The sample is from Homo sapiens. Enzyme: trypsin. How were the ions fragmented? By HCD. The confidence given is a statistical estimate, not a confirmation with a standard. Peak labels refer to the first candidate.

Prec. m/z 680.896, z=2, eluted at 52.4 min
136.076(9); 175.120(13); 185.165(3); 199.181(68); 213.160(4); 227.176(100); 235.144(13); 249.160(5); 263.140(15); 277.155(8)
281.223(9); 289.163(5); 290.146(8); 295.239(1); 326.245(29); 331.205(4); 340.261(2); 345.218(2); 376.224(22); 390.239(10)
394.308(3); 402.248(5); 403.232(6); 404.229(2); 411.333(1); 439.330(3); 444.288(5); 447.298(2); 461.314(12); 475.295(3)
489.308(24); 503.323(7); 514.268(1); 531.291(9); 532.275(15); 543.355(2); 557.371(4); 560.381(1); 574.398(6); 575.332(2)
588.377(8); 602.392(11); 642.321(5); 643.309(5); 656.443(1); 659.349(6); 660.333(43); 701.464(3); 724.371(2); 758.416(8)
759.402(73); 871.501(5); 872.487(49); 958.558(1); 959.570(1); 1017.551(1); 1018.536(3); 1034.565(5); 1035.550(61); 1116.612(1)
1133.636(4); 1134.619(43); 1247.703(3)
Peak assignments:
| m/z | ion |
|---|---|
| 175.120 | y1 +R |
| 290.146 | y2 +N(deam) |
| 403.232 | y3 +I |
| 532.275 | y4 +E |
| 660.333 | y5 +Q |
| 759.402 | y6 +V |
| 872.487 | y7 +L |
| 1035.550 | y8 +Y |
| 1134.619 | y9 +V |
| 1247.703 | y10 +L |
| 227.176 | b2 +IL |
| 326.245 | b3 +V |
| 489.308 | b4 +Y |
| 602.392 | b5 +L |
| 701.464 | b6 +V |
| 958.558 | b8 +QE |
| 514.268 | y4-H2O |
| 642.321 | y5-H2O |
| 643.309 | y5-NH3 |
| 1116.612 | y9-H2O |
| 199.181 | a2 |
| 461.314 | a4 |
| 574.398 | a5 |
| 185.165 | int. LV-CO |
| 213.160 | int. LV |
| 235.144 | int. VY-CO |
| 249.160 | int. YL-CO |
| 263.140 | int. VY |
| 277.155 | int. YL |
| 376.224 | int. LVY |
| 475.295 | int. VYLV |
| 136.076 | immonium Y |
| 959.570 | b8 iso1 |
ID: ILVYLVQEIN(deam)R (95%)
Chemical formula: C63H105N15O18 | Calculated monoisotopic mass: 1359.7762 Da | Bonds covered: 10 of 10 | Source protein: V-type proton ATPase 116 kDa subunit a 2 (ATP6V0A2, Q9Y487) | Location: 64-74 | Taxon: Homo sapiens | Precursor neutral mass: 1359.777 Da | Residues the ladder does not order: none